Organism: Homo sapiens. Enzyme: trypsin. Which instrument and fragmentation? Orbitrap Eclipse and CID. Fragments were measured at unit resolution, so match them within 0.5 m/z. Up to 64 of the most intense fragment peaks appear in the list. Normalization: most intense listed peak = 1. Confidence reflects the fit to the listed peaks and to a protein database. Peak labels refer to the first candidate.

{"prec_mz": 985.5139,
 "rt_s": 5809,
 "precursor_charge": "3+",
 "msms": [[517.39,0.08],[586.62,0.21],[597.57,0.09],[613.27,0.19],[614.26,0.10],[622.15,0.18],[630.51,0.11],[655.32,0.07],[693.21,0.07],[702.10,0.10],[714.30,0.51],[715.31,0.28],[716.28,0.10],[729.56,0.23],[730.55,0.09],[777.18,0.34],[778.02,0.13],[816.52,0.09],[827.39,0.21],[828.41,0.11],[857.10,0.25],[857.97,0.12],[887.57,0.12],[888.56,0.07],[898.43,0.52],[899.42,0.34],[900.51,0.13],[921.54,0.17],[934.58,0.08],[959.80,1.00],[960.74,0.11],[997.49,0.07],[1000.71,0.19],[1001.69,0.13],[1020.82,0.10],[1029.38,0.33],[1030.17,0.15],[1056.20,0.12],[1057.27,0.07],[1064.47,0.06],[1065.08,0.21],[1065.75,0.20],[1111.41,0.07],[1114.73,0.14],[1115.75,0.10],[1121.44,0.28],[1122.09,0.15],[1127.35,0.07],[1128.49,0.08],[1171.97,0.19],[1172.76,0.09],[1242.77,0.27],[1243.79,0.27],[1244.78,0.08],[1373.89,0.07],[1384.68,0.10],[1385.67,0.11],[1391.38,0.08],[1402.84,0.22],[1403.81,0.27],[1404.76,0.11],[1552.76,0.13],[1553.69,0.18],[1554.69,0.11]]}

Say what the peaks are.
517.39 (b2), 613.27 (y4), 614.26 (y4 isotope), 630.51 (b3), 714.30 (y5), 715.31 (y5 isotope), 729.56 (b4), 730.55 (b4 isotope), 777.18 (y14 2+ or b13-H2O 2+), 816.52 (b5), 827.39 (y6), 828.41 (y6 isotope), 857.10 (y15 2+), 887.57 (b6), 888.56 (b6 isotope), 898.43 (y7), 899.42 (y7 isotope), 997.49 (y8), 1000.71 (b7), 1001.69 (b7 isotope), 1029.38 (b18 2+), 1065.08 (b19 2+), 1114.73 (b8), 1115.75 (b8 isotope), 1121.44 (b20 2+), 1171.97 (b21 2+), 1242.77 (b10), 1384.68 (y12), 1402.84 (b11), 1552.76 (y14)

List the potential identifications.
{"(tmtpro)-LVLVSAINGAC(cam)PAGGC(cam)LVALTC(cam)DYR": "very high"}

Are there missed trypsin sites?
No missed sites.